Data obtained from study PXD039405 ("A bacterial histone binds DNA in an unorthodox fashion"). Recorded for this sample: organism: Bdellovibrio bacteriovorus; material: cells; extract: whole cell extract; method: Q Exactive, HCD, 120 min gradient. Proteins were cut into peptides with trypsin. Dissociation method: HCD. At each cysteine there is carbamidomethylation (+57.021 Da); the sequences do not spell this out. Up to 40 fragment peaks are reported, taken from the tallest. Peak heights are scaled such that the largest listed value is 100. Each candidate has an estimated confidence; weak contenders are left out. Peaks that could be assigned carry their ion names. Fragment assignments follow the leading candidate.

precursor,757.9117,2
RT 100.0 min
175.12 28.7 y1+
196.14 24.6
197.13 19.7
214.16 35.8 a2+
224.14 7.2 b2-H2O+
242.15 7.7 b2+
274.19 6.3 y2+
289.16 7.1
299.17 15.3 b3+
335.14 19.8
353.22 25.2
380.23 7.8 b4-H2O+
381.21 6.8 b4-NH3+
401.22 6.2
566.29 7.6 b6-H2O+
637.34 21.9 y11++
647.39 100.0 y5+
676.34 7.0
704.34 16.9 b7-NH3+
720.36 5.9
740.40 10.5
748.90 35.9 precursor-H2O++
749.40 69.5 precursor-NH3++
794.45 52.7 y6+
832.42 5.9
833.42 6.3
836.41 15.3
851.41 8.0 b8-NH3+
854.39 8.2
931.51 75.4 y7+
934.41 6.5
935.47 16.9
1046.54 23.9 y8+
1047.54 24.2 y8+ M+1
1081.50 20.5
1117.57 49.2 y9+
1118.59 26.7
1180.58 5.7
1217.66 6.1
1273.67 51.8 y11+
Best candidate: QIGVADHFPLYVR - confident, 99%
PTMs: none
Calculated mass: 1513.8041 Da
Bonds covered: 9 of 12
Organism: Bdellovibrio bacteriovorus
Precursor neutral mass: 1513.809 Da